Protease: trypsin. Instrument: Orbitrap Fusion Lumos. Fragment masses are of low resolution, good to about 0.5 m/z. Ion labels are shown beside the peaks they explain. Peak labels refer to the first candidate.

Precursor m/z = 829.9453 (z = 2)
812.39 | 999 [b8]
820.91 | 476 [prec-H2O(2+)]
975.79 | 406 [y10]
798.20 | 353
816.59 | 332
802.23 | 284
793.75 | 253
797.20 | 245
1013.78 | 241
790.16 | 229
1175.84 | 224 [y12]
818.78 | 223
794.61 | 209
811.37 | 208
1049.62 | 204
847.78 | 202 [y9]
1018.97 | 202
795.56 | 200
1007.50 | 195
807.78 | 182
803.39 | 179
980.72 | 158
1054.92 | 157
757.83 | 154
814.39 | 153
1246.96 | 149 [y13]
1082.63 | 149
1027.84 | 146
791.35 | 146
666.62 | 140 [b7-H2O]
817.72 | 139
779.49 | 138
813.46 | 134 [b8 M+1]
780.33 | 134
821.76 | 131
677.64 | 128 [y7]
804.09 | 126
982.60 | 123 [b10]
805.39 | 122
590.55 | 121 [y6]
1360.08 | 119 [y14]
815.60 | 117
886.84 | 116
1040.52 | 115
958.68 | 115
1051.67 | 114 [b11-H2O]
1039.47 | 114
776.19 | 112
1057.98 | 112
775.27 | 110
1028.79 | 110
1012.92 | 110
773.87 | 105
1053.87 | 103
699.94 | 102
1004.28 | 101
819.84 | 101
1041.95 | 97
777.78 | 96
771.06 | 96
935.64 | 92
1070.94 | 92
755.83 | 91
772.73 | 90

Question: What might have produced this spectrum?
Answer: NGQIATVQGLSGTGSLR (prob. 0.99)

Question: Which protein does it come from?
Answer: Aspartate aminotransferase (SELMODRAFT_236735, D8TCS0), residues 100 to 116; it is shared, with other genes numbering 1.

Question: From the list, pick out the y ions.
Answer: y6, y7, y9, y10, y12, y13 and y14.

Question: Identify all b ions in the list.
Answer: b8 and b10.